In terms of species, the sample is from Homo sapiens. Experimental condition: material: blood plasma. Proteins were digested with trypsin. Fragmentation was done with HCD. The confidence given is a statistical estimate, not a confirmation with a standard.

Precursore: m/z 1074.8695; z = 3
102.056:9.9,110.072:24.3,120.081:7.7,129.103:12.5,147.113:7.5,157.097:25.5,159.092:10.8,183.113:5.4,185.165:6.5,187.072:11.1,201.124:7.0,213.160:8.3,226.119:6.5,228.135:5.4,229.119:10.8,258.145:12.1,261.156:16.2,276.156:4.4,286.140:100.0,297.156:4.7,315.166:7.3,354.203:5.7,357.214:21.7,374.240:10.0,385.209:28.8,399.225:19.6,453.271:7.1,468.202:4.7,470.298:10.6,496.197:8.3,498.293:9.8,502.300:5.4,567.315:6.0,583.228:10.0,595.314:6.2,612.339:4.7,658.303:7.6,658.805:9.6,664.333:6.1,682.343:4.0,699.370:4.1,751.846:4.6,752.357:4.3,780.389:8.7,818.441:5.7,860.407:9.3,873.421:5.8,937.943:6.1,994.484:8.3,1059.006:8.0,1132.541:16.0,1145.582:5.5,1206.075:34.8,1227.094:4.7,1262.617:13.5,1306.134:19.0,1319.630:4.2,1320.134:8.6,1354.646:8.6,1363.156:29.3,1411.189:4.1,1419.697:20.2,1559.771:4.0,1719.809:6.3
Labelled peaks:
| m/z | ion |
|---|---|
| 147.113 | y1 |
| 261.156 | y2 |
| 374.240 | y3 |
| 502.300 | y4 |
| 818.441 | y7 |
| 1145.582 | y10 |
| 1559.771 | y13 |
| 780.389 | y13(2+) |
| 873.421 | y15(2+) |
| 937.943 | y16(2+) |
| 994.484 | y17(2+) |
| 1059.006 | y18(2+) |
| 1132.541 | y19(2+) |
| 1206.075 | y20(2+) |
| 1262.617 | y21(2+) |
| 1306.134 | y22(2+) |
| 1363.156 | y23(2+) |
| 1419.697 | y24(2+) |
| 157.097 | b2 |
| 286.140 | b3 |
| 385.209 | b4 |
| 498.293 | b5 |
| 612.339 | b6 |
| 699.370 | b7 |
| 357.214 | y3-NH3 |
| 1354.646 | y23-NH3(2+) |
| 1411.189 | y24-NH3(2+) |
| 595.314 | b6-NH3 |
| 682.343 | b7-NH3 |
| 129.103 | a2 |
| 258.145 | a3 |
| 470.298 | a5 |
| 183.113 | internal-SI-H2O |
| 185.165 | internal-VL-CO |
| 187.072 | internal-GE |
| 201.124 | internal-SI |
| 213.160 | internal-VL |
| 228.135 | internal-LN |
| 229.119 | internal-EV |
| 297.156 | internal-LNS-H2O |
| 315.166 | internal-LNS |
| 399.225 | internal-GEVL |
| 102.056 | immonium E |
| 120.081 | immonium F |
Suggested sequence: VGEVLNSIFFELEADEREPTESTQQLNK
Conf.: firm, 99%
Modified residues: none | Elemental formula: C140H220N36O51 | Error: +4.3 ppm | Backbone bonds with an ion: 19 of 27 | Precursor neutral mass: 3221.587 Da